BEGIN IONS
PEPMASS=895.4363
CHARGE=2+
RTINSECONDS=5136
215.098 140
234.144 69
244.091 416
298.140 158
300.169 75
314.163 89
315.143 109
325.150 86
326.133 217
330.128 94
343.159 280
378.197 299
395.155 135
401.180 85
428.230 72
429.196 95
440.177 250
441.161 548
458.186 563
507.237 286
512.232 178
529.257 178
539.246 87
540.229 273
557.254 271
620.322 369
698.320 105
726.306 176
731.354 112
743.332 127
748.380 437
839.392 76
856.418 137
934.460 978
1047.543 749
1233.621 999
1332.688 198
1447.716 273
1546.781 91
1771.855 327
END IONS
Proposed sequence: QDVDVWLWQLEGSSK (firm, 99%)
Chemical formula: C81H120N20O26; Theoretical neutral mass: 1788.8683 Da; Precursor error: -5.7 ppm; Share of listed intensity explained: 89%; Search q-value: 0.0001; Protein match: 3-hydroxyanthranilate 3,4-dioxygenase (Haao, P46953); Protein positions: 224-238; Order taken from the database: Q1-D2, G12-S13, S14-K15
Explained peaks:
234.14	y2
244.09	b2
300.17	int. WL
315.14	int. WQ
325.15	b3-H2O
326.13	b3-NH3
330.13	int. DVD
343.16	b3
378.20	y4
401.18	int. DVW
428.23	int. LWQ
429.20	int. DVDV
440.18	b4-H2O
441.16	b4-NH3
458.19	b4
507.24	y5
529.26	a5
539.25	b5-H2O
540.23	b5-NH3
557.25	b5
620.32	y6
726.31	b6-NH3
731.35	y7-NH3
743.33	b6
748.38	y7
839.39	b7-NH3
856.42	b7
934.46	y8
1047.54	y9
1233.62	y10
1332.69	y11
1447.72	y12
1546.78	y13

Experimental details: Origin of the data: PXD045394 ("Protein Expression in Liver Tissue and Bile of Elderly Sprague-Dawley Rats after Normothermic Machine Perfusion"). The sample was obtained from Rattus norvegicus. The sample: strain: Sprague-Dawley; material: liver tissue. Protein digestion was performed with trypsin. Run on impact II.